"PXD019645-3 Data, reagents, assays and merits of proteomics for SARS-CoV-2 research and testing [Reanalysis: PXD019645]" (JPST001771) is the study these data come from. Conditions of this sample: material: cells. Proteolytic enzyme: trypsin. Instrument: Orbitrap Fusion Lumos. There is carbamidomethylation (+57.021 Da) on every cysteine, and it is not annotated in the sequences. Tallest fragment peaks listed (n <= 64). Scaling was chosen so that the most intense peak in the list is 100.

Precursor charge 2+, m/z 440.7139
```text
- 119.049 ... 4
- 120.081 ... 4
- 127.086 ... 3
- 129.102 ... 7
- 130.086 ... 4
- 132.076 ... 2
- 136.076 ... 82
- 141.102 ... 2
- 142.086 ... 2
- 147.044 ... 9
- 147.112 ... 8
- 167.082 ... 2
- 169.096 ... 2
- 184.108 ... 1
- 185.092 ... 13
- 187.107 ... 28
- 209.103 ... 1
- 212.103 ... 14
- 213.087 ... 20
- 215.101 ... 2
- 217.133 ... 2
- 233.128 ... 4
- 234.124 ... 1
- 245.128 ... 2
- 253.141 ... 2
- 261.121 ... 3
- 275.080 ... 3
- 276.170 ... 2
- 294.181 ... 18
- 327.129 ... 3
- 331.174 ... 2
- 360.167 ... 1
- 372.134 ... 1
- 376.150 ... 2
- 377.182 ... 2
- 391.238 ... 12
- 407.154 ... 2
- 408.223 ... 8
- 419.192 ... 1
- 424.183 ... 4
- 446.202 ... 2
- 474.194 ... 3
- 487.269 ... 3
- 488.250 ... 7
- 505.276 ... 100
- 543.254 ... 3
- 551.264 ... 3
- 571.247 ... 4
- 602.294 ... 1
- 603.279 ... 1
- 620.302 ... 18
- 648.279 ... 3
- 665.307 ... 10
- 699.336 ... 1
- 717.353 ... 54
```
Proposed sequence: YPDPNFK - almost certain
Mods: none | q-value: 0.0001 | Precursor neutral mass: 879.413 Da | Order taken from the database: none
Peak assignments: 147.112 (y1), 294.181 (y2), 408.223 (y3), 505.276 (y4), 253.141 (y4^2), 620.302 (y5), 717.353 (y6), 261.121 (b2), 376.150 (b3), 129.102 (y1-18), 130.086 (y1-17), 276.170 (y2-18), 487.269 (y4-18), 488.250 (y4-17), 602.294 (y5-18), 603.279 (y5-17), 233.128 (a2), 184.108 (int PN-28), 185.092 (int PD-28), 212.103 (int PN), 213.087 (int PD), 327.129 (int DPN), 424.183 (int PDPN), 474.194 (int DPNF), 571.247 (int PDPNF), 120.081 (immonium F), 136.076 (immonium Y)